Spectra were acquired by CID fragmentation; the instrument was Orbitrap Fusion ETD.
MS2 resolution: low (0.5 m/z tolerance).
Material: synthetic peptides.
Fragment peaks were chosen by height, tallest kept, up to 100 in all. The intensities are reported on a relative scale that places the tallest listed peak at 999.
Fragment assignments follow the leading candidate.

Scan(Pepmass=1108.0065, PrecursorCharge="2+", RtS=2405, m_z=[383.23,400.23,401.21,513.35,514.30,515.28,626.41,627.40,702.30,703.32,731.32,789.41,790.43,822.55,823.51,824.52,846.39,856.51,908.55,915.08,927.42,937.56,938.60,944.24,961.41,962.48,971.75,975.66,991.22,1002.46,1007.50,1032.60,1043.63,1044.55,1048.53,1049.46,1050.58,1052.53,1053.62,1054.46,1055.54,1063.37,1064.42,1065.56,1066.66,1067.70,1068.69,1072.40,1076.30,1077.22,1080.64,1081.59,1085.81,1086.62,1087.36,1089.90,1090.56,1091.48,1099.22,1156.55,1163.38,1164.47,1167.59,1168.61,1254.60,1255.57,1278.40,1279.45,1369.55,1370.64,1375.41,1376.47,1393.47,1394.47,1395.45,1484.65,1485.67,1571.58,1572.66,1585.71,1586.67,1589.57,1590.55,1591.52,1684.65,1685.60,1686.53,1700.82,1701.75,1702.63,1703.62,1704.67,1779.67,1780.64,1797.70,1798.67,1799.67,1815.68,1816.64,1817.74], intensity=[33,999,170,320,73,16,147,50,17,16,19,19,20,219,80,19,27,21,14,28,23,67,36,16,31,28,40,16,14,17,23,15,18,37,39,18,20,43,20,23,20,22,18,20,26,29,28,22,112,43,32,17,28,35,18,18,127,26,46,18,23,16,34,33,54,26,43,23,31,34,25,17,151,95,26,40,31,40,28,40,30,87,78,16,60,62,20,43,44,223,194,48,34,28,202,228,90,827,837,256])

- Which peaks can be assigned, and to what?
  400.23 (y4), 513.35 (y5), 626.41 (y6), 822.55 (y8), 937.56 (y9), 1052.53 (y10), 1167.59 (y11), 1254.60 (y12), 1484.65 (y14), 1585.71 (y15), 1700.82 (y16), 915.08 (y17++), 731.32 (b7), 846.39 (b8), 961.41 (b9), 1048.53 (b10), 1163.38 (b11), 1278.40 (b12), 1393.47 (b13), 1589.57 (b15), 1702.63 (b16), 1815.68 (b17), 383.23 (y4-NH3), 1375.41 (b13-H2O), 1571.58 (b15-H2O), 1684.65 (b16-H2O), 1797.70 (b17-H2O), 401.21 (y4 isotope), 514.30 (y5 isotope), 627.40 (y6 isotope), 823.51 (y8 isotope), 938.60 (y9 isotope), 1049.46 (b10 isotope), 1053.62 (y10 isotope), 1164.47 (b11 isotope), 1255.57 (y12 isotope), 1279.45 (b12 isotope), 1394.47 (b13 isotope), 1485.67 (y14 isotope), 1586.67 (y15 isotope), 1590.55 (b15 isotope), 1701.75 (y16 isotope), 1703.62 (b16 isotope), 1798.67 (b17-H2O isotope), 1816.64 (b17 isotope)

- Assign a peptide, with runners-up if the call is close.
  DSALQDTDDSDDDPVLIPGAR
ID confidence: 99%

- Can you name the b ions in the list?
  b7, b8, b9, b10, b11, b12, b13, b15, b16 and b17.

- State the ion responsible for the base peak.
  m/z 400.23 represents y4, namely the last 4 residues (PGAR), charge 1+.

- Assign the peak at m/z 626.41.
  The ion observed at m/z 626.41 is y6. It represents the last 6 residues (LIPGAR), charge 1+.

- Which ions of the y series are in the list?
  y4, y5, y6, y8, y9, y10, y11, y12, y14, y15, y16 and y17.